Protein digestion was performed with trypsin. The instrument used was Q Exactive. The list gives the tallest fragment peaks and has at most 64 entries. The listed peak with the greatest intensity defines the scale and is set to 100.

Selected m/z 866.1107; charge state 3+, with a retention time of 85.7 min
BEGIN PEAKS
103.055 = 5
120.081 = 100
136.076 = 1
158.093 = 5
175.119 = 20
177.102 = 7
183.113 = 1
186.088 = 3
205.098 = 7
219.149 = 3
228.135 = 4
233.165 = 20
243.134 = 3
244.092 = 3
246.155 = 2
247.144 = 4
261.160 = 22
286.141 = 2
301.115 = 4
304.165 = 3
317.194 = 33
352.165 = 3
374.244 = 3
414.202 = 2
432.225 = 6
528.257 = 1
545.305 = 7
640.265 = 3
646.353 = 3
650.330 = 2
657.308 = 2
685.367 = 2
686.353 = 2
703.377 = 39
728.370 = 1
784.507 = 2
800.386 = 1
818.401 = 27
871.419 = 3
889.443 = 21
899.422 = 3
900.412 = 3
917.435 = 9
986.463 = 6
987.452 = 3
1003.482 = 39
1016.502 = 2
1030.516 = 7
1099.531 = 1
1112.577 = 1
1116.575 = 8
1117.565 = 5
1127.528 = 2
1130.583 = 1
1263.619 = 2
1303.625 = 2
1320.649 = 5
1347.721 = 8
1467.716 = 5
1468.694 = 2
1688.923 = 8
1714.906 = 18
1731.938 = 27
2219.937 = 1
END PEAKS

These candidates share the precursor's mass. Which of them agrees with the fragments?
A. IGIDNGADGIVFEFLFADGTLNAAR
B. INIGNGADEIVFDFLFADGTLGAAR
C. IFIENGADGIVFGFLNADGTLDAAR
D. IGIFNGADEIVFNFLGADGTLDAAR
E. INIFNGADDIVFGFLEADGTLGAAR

C, IFIENGADGIVFGFLNADGTLDAAR.

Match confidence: 99%
Peak assignments: imm F = 120.081 | y7 = 703.377 | y10 = 1003.482 | y3 = 317.194 | y8 = 818.401 | b2 = 261.160 | y9 = 889.443 | a2 = 233.165 | y1 = 175.119 | b9 = 917.435 | y11 = 1116.575 | b10 = 1030.516 | int(FG) = 205.098 | int(FG-CO) = 177.102 | y5 = 545.305 | y10-NH3 = 986.463 | y4 = 432.225 | y13 = 1320.649 | y1-NH3 = 158.093 | y14 = 1467.716 | int(LN) = 228.135 | int(VF) = 247.144 | int(ENG) = 301.115 | int(NA) = 186.088 | int(FGF) = 352.165 | int(VF-CO) = 219.149 | int(VFG) = 304.165 | b9-H2O = 899.422 | b9-NH3 = 900.412 | b3 = 374.244 | y6 = 646.353 | int(EN) = 244.092 | y9-H2O = 871.419 | int(IE) = 243.134 | y12 = 1263.619 | y7-NH3 = 686.353 | y13-NH3 = 1303.625 | y4-H2O = 414.202 | int(DGI) = 286.141 | y2 = 246.155 | y7-H2O = 685.367 | y8-H2O = 800.386 | b11-NH3 = 1112.577 | y11-NH3 = 1099.531 | b7-NH3 = 728.370